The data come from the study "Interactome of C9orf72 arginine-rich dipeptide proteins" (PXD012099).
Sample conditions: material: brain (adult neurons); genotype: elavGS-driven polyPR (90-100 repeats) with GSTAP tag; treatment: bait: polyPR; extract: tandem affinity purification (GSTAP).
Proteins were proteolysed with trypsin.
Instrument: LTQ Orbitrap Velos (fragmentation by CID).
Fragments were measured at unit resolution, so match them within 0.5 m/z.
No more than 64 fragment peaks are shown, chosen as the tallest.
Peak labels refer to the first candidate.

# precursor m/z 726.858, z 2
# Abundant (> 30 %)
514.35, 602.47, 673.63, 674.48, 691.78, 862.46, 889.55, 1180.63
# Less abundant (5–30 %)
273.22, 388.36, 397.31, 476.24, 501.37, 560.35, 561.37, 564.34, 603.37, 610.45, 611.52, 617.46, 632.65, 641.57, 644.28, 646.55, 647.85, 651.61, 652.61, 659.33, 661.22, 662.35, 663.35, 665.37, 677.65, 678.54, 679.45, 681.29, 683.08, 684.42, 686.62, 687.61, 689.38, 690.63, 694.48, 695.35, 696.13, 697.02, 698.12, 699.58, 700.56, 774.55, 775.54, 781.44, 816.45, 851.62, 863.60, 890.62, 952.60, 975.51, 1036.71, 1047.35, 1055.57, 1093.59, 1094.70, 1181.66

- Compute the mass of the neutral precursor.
  Taking the proton mass 1.00728 off the m/z and then multiplying by 2 gives 1451.701 Da.

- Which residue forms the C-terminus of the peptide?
  Arginine, i.e. R.

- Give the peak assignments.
  m/z 1180.63: y11
m/z 673.63: y6
m/z 889.55: y8
m/z 602.47: y5
m/z 388.36: y3
m/z 1181.66: y11 13C
m/z 774.55: y7
m/z 1093.59: y10
m/z 501.37: y4
m/z 890.62: y8 13C
m/z 1036.71: y9
m/z 662.35: b6-17
m/z 1094.70: y10 13C
m/z 952.60: b9
m/z 564.34: b5
m/z 273.22: b2
m/z 641.57: y12(2+)
m/z 603.37: y5 13C
m/z 775.54: y7 13C

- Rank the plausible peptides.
  1. [Carbamidomethyl]-NTSGFDTATINVR: very likely, 85%